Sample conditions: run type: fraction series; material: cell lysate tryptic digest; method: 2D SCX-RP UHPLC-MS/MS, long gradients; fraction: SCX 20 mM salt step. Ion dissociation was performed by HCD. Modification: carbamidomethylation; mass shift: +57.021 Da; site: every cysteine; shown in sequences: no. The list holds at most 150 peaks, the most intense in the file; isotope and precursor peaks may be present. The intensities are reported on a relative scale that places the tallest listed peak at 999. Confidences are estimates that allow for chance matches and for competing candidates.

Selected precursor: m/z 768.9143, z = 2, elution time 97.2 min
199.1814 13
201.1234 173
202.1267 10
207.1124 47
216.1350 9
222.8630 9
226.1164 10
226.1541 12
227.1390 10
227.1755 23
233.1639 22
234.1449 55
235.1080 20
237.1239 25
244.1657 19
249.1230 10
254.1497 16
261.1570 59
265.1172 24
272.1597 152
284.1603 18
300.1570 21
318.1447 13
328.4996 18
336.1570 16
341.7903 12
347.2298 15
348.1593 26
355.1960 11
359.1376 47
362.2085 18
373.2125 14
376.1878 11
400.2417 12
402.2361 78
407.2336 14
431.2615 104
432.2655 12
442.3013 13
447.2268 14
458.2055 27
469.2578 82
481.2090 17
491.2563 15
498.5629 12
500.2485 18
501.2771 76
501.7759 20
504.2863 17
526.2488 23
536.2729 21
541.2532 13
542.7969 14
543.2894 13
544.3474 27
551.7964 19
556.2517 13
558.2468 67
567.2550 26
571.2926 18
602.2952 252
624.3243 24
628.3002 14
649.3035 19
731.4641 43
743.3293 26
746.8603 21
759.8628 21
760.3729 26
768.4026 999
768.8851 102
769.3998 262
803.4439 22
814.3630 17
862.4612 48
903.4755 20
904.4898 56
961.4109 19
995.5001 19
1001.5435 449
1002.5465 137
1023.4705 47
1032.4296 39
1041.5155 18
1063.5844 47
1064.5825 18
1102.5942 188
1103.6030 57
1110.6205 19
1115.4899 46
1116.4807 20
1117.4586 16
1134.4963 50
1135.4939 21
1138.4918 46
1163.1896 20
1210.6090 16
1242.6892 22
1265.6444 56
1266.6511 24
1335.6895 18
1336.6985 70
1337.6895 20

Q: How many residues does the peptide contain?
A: Peptide length = 14 residues.

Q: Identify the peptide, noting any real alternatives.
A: SLAYTPTCVIGLNK
Confidence: 99%
Next best: n/a

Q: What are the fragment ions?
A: 201.1234 -> b2, 202.1267 -> b2 isotope, 207.1124 -> internal AY-CO, 235.1080 -> internal AY, 237.1239 -> internal YT-CO, 244.1657 -> a3, 254.1497 -> b3-H2O, 261.1570 -> y2, 265.1172 -> internal YT, 272.1597 -> b3, 300.1570 -> internal TPT, 318.1447 -> internal AYT-H2O, 336.1570 -> internal AYT, 359.1376 -> internal PTC, 431.2615 -> y4, 432.2655 -> y4 isotope, 458.2055 -> internal PTCV, 501.2771 -> y9++, 501.7759 -> y9++ isotope, 536.2729 -> b5, 542.7969 -> y10-H2O++, 543.2894 -> y10-NH3++, 544.3474 -> y5, 551.7964 -> y10++, 571.2926 -> internal PTCVI, 624.3243 -> y11-H2O++, 803.4439 -> y7, 904.4898 -> y8, 1001.5435 -> y9, 1002.5465 -> y9 isotope, 1102.5942 -> y10, 1103.6030 -> y10 isotope, 1265.6444 -> y11, 1266.6511 -> y11 isotope, 1336.6985 -> y12